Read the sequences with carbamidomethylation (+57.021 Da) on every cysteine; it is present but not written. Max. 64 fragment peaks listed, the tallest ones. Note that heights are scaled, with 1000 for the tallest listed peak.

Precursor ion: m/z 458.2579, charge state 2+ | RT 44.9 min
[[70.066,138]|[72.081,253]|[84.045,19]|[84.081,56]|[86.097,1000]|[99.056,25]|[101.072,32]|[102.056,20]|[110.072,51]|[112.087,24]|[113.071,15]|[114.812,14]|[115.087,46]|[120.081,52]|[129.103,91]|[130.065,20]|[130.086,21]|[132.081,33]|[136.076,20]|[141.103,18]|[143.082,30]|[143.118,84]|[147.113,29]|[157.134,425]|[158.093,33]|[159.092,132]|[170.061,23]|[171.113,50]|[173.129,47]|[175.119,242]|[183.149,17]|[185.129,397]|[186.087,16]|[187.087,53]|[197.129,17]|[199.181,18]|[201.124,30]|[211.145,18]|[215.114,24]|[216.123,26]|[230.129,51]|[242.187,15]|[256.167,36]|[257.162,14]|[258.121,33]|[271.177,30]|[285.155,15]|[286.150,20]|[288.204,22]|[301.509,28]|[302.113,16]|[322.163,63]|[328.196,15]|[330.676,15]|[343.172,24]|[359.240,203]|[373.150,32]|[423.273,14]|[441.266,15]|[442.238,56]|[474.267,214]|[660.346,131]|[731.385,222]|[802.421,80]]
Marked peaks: 86.097 is Imm-L/I; 157.134 is a2; 185.129 is b2; 175.119 is y1; 731.385 is y6; 474.267 is y4; 359.240 is y3; 159.092 is Imm-W; 660.346 is y5; 802.421 is y7; 322.163 is y5-NH3++; 230.129 is internal AW-CO; 115.087 is internal AA-CO; 256.167 is b3; 158.093 is y1-NH3; 258.121 is internal AW; 373.150 is internal AWD; 271.177 is y2-NH3; 143.082 is internal AA; 112.087 is Imm-R-NH3; 288.204 is y2; 302.113 is internal WD; 330.676 is y5++
Candidate: LAAWDALR
ID confidence: 0.99
Formula: C42H66N12O11
Calculated mass: 914.4974 Da
Mass error: +4.2 ppm
Explained intensity: 69%

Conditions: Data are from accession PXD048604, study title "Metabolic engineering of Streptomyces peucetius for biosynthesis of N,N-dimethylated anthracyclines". Biological source: Streptomyces peucetius subsp. caesius. The industrial Streptomyces peucetius strain G001 was engineered with aclarubicin and rhodomycin pathway genes and a dnrS deletion to produce N,N-dimethylated anthracyclines. Label-free quantitative proteomics of the engineered strain MAG304, grown in E1 medium and harvested after 2, 3 or 4 days, was used to check whether the P450 DoxA is abundant enough. Protein digestion was performed with trypsin. Run on Q Exactive HF, fragmented with HCD.